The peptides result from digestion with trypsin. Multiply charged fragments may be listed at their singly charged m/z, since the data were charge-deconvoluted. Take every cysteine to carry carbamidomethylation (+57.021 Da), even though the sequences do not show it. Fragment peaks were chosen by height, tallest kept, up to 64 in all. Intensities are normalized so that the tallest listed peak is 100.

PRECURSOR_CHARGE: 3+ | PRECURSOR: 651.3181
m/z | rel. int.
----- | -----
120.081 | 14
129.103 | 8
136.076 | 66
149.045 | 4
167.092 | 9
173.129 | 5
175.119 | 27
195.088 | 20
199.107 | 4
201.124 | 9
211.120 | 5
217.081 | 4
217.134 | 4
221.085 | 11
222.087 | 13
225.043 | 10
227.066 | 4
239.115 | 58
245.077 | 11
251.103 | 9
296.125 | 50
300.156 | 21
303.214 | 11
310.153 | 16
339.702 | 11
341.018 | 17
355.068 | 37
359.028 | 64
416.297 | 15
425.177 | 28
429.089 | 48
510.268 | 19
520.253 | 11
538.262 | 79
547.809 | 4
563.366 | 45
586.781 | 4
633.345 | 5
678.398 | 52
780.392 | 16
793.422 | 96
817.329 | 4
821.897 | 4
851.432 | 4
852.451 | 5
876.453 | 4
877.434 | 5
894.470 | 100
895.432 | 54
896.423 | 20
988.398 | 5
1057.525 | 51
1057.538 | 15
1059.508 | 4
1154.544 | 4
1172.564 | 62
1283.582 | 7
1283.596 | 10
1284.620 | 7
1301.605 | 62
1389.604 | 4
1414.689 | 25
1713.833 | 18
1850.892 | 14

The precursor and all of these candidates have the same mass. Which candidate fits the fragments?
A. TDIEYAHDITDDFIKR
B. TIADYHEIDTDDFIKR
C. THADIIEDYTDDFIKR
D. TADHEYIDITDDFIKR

Candidate C, THADIIEDYTDDFIKR. Matches (b and y ions) = 11 for A, 10 for B, 23 for C and 11 for D.

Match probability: 99%
Labelled peaks:
y(1)	175.119
y(2)	303.214
y(3)	416.297
y(4)	563.366
y(5)	678.398
y(5)++	339.702
y(6)	793.422
y(7)	894.470
y(8)	1057.525
y(9)	1172.564
y(9)++	586.781
y(10)	1301.605
y(11)	1414.689
y(13)++	821.897
y(14)	1713.833
y(15)	1850.892
b(2)	239.115
b(3)	310.153
b(4)	425.177
b(5)	538.262
b(7)	780.392
b(8)	895.432
b(12)	1389.604
y(7)-H2O	876.453
y(7)-NH3	877.434
y(9)-H2O	1154.544
y(10)-H2O	1283.596
b(5)-H2O	520.253
b(6)-H2O	633.345
a(2)	211.120
a(5)	510.268
int(TD)	217.081
int(ED-H2O)	227.066
int(ED)	245.077
int(ADI)	300.156
Imm-F	120.081
Imm-Y	136.076